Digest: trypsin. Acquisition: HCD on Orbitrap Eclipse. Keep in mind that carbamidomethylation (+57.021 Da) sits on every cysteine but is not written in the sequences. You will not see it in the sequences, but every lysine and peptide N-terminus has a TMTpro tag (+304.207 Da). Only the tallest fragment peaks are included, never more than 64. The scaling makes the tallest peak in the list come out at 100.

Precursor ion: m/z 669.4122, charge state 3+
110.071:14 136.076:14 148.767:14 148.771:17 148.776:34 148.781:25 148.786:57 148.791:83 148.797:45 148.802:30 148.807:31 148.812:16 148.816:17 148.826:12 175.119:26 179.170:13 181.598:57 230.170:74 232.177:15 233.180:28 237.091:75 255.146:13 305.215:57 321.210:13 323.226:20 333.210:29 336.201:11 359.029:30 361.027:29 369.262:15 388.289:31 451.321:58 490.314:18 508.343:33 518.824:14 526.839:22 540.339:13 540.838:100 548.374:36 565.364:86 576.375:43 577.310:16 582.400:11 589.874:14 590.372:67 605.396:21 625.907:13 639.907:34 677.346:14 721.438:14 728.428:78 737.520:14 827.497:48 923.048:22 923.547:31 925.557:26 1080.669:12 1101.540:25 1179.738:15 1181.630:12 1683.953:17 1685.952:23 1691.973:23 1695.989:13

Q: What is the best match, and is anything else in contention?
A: KQGGTVVYGGK
How sure: near certain, 99%
Other candidates: none close

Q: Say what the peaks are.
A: 136.076 (imm. Y); 305.215 (intact tag); 369.262 (b1++); 451.321 (y1); 490.314 (b4++); 508.343 (y2); 540.838 (b5++); 565.364 (y3); 590.372 (b6++); 639.907 (b7++); 721.438 (b8++); 728.428 (y4); 737.520 (b1); 827.497 (y5); 1080.669 (b5); 1179.738 (b6)

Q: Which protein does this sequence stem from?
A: Alpha-aminoadipic semialdehyde dehydrogenase (Aldh7a1, Q9DBF1), residues 390 to 400.